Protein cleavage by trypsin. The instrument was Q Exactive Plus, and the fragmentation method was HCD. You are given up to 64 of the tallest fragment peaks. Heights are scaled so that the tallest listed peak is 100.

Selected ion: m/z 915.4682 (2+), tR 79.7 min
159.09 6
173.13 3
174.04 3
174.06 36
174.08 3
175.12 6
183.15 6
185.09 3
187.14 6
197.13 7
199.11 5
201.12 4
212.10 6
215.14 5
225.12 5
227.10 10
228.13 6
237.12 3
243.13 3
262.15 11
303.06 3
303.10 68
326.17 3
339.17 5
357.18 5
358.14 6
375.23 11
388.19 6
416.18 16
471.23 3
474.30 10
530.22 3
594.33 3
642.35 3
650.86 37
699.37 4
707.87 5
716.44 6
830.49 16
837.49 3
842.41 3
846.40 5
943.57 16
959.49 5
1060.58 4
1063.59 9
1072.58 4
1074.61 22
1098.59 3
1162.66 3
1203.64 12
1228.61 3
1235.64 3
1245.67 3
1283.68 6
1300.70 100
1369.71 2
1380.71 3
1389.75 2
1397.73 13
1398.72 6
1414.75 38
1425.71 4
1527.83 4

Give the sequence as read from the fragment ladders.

Since the precursor at m/z 915.4682 has charge 2+, its neutral mass is 1828.922 Da.

y ladder, starting at 19.018 for water plus a proton, read from the C-terminus:
y1 175.12: +156.10 = R
y2 262.15: +87.03 = S
y3 375.23: +113.08 = L/I
y4 474.30: +99.07 = V
y(n) 716.44: +242.14 = tentatively E + L/I, or K + N, order unknown
y(n) 830.49: +114.05 = N
y(n) 943.57: +113.08 = L/I
y(n) 1074.61: +131.04 = M
y(n) 1203.64: +129.03 = E
y(n) 1300.70: +97.06 = P
y(n) 1414.75: +114.05 = N
y(n) 1527.83: +113.08 = L/I
Step from the final y ion to the whole peptide (MH+): 302.10 = a stretch of undetermined residues

b ions read from the N-terminal end; the starting point is a proton (1.007):
b1 174.06: +173.05 = M with the terminal +42.01
b2 303.10: +129.04 = E
b3 416.18: +113.08 = L/I
b4 530.22: +114.04 = N

These steps get as far as [Acetyl]-MELNPEMLN[242.14 Da]VLSR, leaving the gaps open. Read L as L or I.

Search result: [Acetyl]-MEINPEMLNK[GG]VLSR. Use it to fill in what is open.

K[GG] accounts for the 242.14 gap (calc. 242.138).
The whole peptide comes to 1828.918 Da, against 1828.922 measured.

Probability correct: 0.99
Interpreted peaks:
m/z 1300.70: y(10)
m/z 303.10: b(2)
m/z 1414.75: y(11)
m/z 650.86: y(10)^2+
m/z 174.06: b(1)
m/z 1074.61: y(8)
m/z 830.49: y(6)
m/z 943.57: y(7)
m/z 416.18: b(3)
m/z 1397.73: y(11)-NH3
m/z 1203.64: y(9)
m/z 375.23: y(3)
m/z 262.15: y(2)
m/z 474.30: y(4)
m/z 227.10: internal PE
m/z 388.19: a(3)
m/z 212.10: internal NP
m/z 358.14: internal PEM
m/z 228.13: internal IN
m/z 175.12: y(1)
m/z 1283.68: y(10)-NH3
m/z 716.44: y(5)
m/z 199.11: internal PE-CO
m/z 225.12: internal EI-H2O
m/z 215.14: internal EI-CO
m/z 707.87: y(11)^2+
m/z 201.12: internal LS
m/z 699.37: y(11)-NH3^2+
m/z 1527.83: y(12)
m/z 173.13: internal LS-CO
m/z 530.22: b(4)
m/z 471.23: internal PEML
m/z 243.13: internal EI
m/z 642.35: y(10)-NH3^2+